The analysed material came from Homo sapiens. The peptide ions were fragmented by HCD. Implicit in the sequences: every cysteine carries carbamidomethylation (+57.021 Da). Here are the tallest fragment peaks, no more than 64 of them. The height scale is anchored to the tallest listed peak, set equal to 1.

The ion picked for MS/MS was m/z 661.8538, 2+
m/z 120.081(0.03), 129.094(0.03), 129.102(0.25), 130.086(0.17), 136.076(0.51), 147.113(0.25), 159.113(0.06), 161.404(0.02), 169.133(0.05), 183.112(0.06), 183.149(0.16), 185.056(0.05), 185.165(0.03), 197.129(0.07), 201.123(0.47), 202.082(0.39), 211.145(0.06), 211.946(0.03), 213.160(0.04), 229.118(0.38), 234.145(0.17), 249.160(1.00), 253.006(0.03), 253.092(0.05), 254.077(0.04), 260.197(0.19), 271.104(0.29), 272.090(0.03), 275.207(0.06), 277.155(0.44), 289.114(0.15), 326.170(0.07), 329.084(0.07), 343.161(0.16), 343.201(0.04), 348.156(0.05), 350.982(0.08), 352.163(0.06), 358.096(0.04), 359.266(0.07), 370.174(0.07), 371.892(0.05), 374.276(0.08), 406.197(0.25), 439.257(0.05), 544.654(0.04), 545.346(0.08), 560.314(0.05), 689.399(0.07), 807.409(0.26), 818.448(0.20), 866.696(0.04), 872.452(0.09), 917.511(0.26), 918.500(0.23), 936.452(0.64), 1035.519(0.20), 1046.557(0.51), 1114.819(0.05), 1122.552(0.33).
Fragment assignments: 249.160 [a2], 1046.557 [y8], 136.076 [imm Y], 277.155 [b2], 917.511 [y7], 147.113 [y1], 129.102 [y1-H2O], 406.197 [b3], 818.448 [y6], 130.086 [y1-NH3], 374.276 [y3], 689.399 [y5], 275.207 [y2]
Match: YLEVEWEVKK (99%)
Mass error: +0.9 ppm
Explained intensity: 42%
Backbone bonds with an ion: 7 of 9
Taxon: Homo sapiens
Precursor neutral mass: 1321.693 Da